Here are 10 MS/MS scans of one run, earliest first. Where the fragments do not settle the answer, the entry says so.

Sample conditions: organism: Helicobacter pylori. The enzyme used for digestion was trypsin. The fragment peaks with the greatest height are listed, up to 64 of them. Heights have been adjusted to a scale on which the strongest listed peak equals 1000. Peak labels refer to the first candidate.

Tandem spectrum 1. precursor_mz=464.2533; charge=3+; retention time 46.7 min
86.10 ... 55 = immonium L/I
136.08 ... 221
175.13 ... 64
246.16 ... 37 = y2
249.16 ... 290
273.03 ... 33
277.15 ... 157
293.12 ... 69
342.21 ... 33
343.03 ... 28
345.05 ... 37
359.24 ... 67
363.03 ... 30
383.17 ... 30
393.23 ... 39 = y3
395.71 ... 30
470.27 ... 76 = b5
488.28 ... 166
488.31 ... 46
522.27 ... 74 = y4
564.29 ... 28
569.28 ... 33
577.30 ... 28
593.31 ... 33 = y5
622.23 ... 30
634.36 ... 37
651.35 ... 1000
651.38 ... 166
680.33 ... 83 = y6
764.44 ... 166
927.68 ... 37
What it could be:
#1 IGEVALQSAEFAR, 0.90
Elemental formula: C61H99N17O20 | Error: +9.2 ppm | Matched intensity: 12%

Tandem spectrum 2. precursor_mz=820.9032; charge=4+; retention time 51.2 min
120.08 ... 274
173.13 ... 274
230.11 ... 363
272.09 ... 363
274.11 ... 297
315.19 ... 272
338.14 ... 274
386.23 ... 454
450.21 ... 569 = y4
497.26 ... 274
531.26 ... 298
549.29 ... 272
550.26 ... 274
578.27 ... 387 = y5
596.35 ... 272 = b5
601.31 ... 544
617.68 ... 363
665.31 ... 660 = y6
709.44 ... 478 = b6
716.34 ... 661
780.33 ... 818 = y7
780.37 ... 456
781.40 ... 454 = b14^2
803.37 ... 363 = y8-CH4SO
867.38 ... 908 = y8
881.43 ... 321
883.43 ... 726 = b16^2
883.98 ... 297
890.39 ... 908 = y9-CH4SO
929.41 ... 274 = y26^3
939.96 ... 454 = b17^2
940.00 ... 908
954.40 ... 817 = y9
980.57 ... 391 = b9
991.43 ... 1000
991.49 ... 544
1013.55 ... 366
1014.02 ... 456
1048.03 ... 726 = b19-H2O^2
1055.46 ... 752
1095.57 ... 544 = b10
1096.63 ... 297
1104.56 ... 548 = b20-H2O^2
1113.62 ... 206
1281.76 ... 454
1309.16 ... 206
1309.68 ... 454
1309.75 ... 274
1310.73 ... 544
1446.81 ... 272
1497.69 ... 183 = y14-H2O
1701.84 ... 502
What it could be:
#1 IRPQTIAAEDTLHDM[+15.9949]GIFSITSSDSQAM[+15.9949]GR, 0.90
Elemental formula: C136H222N40O50S2 | Error: +10.3 ppm | Matched intensity: 44%

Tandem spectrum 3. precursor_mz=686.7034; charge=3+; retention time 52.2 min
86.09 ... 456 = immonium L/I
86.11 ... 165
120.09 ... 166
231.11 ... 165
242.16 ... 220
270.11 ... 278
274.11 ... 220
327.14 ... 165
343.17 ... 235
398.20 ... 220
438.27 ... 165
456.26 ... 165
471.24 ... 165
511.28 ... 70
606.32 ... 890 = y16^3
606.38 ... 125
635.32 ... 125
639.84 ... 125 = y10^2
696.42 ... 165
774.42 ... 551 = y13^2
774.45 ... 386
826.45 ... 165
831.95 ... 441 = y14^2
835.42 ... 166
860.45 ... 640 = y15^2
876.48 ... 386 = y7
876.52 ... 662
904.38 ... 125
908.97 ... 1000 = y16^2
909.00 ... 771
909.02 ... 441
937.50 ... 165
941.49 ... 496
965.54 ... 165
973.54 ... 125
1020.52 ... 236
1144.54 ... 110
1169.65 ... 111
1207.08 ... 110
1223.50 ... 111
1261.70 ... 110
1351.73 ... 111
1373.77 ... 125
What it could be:
#1 GALPGDGVLMRDPTVIYQR, 0.90
Elemental formula: C90H148N26O27S | Error: +7.6 ppm | Matched intensity: 37%

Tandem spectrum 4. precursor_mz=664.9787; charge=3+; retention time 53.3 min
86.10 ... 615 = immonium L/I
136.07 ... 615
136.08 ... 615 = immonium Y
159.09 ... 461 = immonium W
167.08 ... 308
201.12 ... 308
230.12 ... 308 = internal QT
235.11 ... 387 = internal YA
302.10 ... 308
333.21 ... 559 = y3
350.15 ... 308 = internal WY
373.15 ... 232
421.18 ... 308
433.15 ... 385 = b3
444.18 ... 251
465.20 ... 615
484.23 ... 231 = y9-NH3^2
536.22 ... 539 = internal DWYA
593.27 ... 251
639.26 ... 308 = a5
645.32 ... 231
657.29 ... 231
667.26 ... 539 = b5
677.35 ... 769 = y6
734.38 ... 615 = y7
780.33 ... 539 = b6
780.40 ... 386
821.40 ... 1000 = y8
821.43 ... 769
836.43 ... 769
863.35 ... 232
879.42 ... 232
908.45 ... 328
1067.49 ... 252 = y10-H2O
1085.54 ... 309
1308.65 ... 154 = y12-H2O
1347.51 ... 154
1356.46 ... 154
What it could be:
#1 MDWYAIQTYSGSEQSVK, 0.90
Elemental formula: C88H129N21O30S | Error: +10.4 ppm | Matched intensity: 55%

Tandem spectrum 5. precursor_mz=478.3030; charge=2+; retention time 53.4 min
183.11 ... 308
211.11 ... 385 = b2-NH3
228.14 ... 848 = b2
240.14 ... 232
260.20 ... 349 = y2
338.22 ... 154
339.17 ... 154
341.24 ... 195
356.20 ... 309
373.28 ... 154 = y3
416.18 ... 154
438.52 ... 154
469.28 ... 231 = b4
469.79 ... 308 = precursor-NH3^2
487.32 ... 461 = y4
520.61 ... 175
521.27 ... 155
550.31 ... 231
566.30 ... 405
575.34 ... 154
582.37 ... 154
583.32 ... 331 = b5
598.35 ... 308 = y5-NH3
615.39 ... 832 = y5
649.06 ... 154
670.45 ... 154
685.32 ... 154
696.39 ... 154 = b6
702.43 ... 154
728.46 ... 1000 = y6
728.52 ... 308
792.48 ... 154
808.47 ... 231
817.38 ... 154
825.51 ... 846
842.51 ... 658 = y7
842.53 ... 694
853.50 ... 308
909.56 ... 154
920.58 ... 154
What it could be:
#1 LNLQNLLK, 0.99
Elemental formula: C43H78N12O12 | Error: +5.5 ppm | Matched intensity: 48%

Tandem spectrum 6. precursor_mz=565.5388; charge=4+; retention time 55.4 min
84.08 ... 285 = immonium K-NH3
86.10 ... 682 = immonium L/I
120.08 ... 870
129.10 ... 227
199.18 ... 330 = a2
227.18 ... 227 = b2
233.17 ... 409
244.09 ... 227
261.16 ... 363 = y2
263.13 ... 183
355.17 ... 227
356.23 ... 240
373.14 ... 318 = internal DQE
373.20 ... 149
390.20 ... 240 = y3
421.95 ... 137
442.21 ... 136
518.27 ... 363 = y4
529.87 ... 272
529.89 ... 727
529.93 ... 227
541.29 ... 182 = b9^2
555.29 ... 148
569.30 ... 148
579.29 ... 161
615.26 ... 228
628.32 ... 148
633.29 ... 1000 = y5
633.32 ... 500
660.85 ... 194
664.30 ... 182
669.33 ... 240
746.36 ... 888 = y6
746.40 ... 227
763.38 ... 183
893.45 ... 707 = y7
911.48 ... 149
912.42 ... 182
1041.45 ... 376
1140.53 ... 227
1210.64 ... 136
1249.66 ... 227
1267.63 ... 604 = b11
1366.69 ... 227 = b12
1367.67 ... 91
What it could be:
#1 LLETFKYEGEGVFLDQENK, 0.90
Elemental formula: C103H155N23O34 | Error: +6.8 ppm | Matched intensity: 45%

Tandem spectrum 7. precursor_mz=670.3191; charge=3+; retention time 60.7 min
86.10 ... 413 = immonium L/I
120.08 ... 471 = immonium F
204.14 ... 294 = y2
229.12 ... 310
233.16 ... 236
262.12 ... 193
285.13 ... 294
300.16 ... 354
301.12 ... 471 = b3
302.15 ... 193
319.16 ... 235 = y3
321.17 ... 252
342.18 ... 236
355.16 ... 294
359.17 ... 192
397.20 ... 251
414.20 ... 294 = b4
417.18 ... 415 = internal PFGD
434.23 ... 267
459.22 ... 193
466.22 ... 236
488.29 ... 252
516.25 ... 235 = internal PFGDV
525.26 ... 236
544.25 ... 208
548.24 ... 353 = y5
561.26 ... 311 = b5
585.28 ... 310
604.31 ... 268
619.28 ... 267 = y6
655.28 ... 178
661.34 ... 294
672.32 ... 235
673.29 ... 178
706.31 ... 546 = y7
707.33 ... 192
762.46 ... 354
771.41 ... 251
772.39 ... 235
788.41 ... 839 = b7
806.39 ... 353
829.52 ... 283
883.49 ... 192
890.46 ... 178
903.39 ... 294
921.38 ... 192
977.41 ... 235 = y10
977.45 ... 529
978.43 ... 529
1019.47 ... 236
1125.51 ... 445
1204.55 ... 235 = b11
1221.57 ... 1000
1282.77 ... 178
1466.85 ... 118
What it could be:
#1 NGELFQVPFGDVSANDDGK, 0.99
Elemental formula: C87H129N23O32 | Error: +9.0 ppm | Matched intensity: 33%

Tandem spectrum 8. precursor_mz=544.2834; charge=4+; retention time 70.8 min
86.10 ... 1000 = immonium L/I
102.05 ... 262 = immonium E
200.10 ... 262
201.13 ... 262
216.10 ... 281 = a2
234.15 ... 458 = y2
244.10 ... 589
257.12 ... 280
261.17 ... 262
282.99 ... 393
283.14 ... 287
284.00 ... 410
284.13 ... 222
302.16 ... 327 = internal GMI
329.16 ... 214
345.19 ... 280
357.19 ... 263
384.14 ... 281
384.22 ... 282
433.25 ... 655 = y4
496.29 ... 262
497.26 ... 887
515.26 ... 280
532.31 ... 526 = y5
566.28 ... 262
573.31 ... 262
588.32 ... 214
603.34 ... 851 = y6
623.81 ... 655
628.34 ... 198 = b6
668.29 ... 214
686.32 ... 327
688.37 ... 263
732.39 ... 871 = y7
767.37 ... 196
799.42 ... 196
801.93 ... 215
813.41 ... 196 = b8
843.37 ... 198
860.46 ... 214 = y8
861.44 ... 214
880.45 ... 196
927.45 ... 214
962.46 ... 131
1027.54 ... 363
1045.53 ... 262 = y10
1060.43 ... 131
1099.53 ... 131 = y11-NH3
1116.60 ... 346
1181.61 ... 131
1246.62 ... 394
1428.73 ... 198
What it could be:
#1 NEISAIQGMIANAQEAVAQSK at M+1, 0.90
Elemental formula: C90H153N27O33S | Matched intensity: 36%

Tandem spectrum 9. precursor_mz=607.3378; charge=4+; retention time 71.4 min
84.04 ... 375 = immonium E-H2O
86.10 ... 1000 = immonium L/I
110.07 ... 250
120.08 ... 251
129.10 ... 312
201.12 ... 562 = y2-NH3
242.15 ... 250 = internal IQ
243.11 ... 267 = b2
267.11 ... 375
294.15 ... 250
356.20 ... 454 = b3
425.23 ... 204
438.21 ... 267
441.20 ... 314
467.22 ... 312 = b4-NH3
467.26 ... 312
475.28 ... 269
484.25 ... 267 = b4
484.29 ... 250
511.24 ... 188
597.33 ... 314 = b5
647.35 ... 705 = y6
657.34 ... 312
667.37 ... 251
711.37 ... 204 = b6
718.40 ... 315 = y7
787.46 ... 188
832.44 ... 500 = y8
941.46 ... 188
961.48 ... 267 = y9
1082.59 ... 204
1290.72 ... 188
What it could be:
#1 QNIQLNQALIESLENAQGLMAK, 0.70
#2 QNIQLNQALIQSLENAQGLMAK at M+1, 0.15
More than one sequence is compatible with the scan.

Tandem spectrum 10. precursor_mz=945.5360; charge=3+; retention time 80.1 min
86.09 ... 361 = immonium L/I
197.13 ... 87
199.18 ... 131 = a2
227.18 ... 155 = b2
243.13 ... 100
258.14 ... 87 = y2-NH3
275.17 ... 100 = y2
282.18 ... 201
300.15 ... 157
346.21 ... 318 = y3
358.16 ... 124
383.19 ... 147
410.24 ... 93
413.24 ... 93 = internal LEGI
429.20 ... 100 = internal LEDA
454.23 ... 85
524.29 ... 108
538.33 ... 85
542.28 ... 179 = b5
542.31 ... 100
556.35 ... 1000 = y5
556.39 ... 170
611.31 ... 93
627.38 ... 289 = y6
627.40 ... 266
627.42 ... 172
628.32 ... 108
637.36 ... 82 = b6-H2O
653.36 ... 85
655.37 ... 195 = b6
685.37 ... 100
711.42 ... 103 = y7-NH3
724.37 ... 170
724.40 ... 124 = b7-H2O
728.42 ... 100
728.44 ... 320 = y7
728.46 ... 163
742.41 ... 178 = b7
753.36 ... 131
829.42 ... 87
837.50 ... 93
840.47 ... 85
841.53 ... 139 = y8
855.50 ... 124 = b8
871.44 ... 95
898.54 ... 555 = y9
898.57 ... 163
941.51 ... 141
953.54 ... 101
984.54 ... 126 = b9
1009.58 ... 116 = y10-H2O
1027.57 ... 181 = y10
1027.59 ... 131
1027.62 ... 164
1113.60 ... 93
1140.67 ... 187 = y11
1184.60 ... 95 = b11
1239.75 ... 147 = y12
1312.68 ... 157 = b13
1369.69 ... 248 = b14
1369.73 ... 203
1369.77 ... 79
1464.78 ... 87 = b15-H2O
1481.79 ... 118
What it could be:
#1 LLEDALSLEEAGAGLLVLEGITAPIAQK, 0.99
Elemental formula: C127H216N30O42 | Error: +6.1 ppm | Matched intensity: 58%